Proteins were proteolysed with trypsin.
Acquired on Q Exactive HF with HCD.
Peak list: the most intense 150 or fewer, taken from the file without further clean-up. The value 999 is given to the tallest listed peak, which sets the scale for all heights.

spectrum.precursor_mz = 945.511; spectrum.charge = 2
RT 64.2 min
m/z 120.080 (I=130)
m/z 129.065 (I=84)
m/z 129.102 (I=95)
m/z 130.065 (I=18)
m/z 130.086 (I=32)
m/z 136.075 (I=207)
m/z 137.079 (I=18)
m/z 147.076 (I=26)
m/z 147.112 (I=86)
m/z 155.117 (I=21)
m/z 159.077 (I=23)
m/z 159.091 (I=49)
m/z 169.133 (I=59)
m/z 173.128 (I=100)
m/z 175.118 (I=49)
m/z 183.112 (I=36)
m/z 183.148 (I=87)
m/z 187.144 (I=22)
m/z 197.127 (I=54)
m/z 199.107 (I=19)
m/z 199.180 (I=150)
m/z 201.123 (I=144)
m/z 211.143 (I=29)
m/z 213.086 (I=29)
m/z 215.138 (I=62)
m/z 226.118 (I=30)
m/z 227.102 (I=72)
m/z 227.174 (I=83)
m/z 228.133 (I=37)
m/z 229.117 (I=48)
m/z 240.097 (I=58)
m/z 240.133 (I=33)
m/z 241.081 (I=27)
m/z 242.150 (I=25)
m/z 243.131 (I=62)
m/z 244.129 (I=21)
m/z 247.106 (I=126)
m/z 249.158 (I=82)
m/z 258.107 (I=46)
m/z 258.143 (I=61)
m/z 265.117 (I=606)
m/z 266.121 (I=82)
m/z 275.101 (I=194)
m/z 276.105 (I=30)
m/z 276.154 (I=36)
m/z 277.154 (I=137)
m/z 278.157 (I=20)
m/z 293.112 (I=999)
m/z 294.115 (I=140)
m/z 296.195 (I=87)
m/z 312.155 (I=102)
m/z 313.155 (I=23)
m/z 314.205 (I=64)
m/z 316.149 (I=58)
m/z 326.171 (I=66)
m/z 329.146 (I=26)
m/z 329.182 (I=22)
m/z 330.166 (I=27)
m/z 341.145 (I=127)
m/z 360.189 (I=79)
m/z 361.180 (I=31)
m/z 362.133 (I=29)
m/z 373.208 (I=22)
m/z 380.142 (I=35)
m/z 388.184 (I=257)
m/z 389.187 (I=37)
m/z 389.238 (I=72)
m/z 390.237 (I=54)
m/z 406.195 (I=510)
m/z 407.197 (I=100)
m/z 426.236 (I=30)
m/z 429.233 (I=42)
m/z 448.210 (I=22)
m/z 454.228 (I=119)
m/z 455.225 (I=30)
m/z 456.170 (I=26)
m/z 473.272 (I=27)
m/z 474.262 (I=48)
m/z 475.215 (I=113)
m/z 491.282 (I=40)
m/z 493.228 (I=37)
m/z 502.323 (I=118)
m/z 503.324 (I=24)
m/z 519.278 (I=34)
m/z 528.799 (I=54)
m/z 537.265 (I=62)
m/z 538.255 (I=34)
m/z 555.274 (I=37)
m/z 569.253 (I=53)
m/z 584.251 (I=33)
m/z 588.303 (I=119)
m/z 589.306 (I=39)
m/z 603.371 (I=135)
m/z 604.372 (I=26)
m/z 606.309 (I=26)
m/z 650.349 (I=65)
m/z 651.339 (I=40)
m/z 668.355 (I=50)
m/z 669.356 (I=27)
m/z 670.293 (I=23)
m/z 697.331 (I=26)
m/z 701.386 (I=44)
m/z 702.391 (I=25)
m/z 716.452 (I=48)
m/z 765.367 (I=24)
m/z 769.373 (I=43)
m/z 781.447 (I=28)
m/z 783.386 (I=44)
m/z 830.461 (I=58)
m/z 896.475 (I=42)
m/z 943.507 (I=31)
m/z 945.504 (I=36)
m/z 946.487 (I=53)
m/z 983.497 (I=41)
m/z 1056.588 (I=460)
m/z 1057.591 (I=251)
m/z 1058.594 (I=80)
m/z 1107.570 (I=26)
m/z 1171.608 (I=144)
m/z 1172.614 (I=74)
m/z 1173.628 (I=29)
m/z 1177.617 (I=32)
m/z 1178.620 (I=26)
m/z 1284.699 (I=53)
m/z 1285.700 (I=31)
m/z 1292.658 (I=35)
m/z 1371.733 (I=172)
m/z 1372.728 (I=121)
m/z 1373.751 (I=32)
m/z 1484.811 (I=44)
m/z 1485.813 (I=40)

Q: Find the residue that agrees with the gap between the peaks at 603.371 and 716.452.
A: Gap of 113.081 observed, consistent with residue mass 113.084 for leucine or isoleucine (L/I).

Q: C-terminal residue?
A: Lysine [K].

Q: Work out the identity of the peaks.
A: 129.102 y1-H2O; 130.086 y1-NH3; 136.075 imm Y; 137.079 imm Y 13C; 147.112 y1; 173.128 int. IS-CO; 183.112 int. IS-H2O; 187.144 int. LT-CO; 197.127 int. LT-H2O; 199.107 int. PE-CO; 199.180 int. LI-CO; 201.123 int. IS; 213.086 int. DP; 215.138 int. LT; 227.102 int. PE; 227.174 int. LI; 228.133 int. NL; 229.117 int. LD; 243.131 int. LE; 249.158 int. YL-CO; 258.143 y2-H2O; 265.117 a2; 266.121 a2 13C; 275.101 b2-H2O; 276.105 b2-H2O 13C; 276.154 y2; 277.154 int. YL; 278.157 int. YL 13C; 293.112 b2; 294.115 b2 13C; 296.195 int. LIS-H2O; 314.205 int. LIS; 316.149 int. SLD; 326.171 int. LDP; 329.182 int. NLT; 341.145 int. PEN; 388.184 b3-H2O; 389.187 b3-H2O 13C; 389.238 y3; 390.237 int. YLI; 406.195 b3; 407.197 b3 13C; 429.233 int. ISLD; 454.228 int. PENL; 456.170 int. DPEN; 491.282 a4; 502.323 y4; 503.324 y4 13C; 519.278 b4; 528.799 y9++; 555.274 int. PENLT; 588.303 b5-H2O; 589.306 b5-H2O 13C; 603.371 y5; 604.372 y5 13C; 606.309 b5; 668.355 int. PENLTL; 669.356 int. PENLTL 13C; 701.386 b6-H2O; 702.391 b6-H2O 13C; 716.452 y6; 945.504 precursor++; 1056.588 y9; 1057.591 y9 13C; 1058.594 y9 13C2; 1171.608 y10; 1172.614 y10 13C; 1173.628 y10 13C2; 1284.699 y11; 1285.700 y11 13C; 1371.733 y12; 1372.728 y12 13C; 1484.811 y13; 1485.813 y13 13C

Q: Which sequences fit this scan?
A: EYLISLDPENLTLLEK [very high, 99%]